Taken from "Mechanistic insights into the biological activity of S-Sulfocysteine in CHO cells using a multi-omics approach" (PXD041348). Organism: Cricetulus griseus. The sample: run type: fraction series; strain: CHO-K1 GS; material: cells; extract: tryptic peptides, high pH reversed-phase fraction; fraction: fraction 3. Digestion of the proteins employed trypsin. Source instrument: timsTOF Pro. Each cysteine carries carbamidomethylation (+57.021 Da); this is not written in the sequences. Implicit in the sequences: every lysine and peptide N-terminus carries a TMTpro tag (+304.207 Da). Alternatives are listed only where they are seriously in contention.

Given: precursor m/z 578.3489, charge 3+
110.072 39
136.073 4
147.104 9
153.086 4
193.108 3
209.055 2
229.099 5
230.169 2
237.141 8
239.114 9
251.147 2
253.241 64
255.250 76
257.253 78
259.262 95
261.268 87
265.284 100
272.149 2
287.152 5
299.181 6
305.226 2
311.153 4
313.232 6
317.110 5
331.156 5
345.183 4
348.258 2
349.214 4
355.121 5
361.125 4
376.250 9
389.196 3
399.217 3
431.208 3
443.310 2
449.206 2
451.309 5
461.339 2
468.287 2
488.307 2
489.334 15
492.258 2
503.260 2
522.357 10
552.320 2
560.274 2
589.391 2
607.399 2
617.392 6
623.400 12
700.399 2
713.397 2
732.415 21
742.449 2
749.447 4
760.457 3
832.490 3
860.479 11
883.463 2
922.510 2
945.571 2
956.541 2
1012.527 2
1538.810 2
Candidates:
1. ALQDQIHTAK (90%)
Modifications: only the fixed ones | Chemical formula: C64[13C]14H131N17[15N]4O22 | Calculated monoisotopic mass: 1732.0129 Da | Precursor mass error: +6.9 ppm | Matched intensity: 17% | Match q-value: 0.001 | Residues whose order the peaks leave open: A9-K10
Peaks accounted for: 110.072 (imm H) | 348.258 (a1) | 376.250 (b1) | 461.339 (a2) | 489.334 (b2) | 522.357 (y2) | 589.391 (a3) | 617.392 (b3) | 623.400 (y3) | 732.415 (b4) | 742.449 (y4-18) | 760.457 (y4) | 860.479 (b5) | 956.541 (b6-17)